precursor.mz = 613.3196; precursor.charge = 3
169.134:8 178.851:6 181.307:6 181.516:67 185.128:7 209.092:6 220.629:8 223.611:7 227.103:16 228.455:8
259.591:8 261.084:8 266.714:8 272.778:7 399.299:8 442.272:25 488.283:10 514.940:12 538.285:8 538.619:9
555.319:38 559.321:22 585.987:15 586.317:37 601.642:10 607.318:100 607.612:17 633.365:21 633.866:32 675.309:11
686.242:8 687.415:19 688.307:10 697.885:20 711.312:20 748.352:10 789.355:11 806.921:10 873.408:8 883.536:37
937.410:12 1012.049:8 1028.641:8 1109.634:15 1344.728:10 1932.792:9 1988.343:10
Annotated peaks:
488.283,y4
559.321,y5
687.415,y6
883.536,y8
442.272,y8^2+
1109.634,y10
555.319,y10^2+
633.365,y12^2+
697.885,y13^2+
806.921,y15^2+
538.285,y15^3+
209.092,b2-NH3
711.312,b7-H2O
937.410,b9-H2O
607.318,prec-H2O^3+
185.128,internal LA
227.103,internal PE
538.619,y15^3+ isotope
633.866,y12^2+ isotope
Call: QPAM[+15.9949]EGVPEPVKAELAR, 0.99
Molecular formula: C79H132N22O26S
Monoisotopic mass: 1836.9404 Da
Matched intensity: 56%
Order not shown by the fragments: Q1-P2, A3-M4, G6-V7, P8-E9, P10-V11, E14-R17

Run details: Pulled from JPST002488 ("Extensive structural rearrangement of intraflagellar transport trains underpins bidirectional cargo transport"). The biological source of the sample is Chlamydomonas reinhardtii. The study determines the structure of retrograde intraflagellar transport trains in Chlamydomonas cilia using cryo-electron tomography and in situ cross-linking mass spectrometry. Cilia from a temperature-sensitive dynein-2 mutant, shifted to the restrictive temperature to enrich retrograde trains, were cross-linked with DSSO during deciliation. Size-exclusion fractions of the digest were analysed by LC-MS in two independent preparations. Recorded for this sample: strain: CC-4422 (dhc1b-3, mt+); genotype: dhc1b-3 temperature-sensitive dynein-2 heavy chain mutant; material: cilia; treatment: 34 °C for 10 hours, in situ DSSO cross-linking; medium: Tris-acetate-phosphate (TAP); extract: DSSO cross-linked peptides, size exclusion chromatography fraction; fraction: SEC C4. Protease used: trypsin. Acquisition instrument: Orbitrap Eclipse.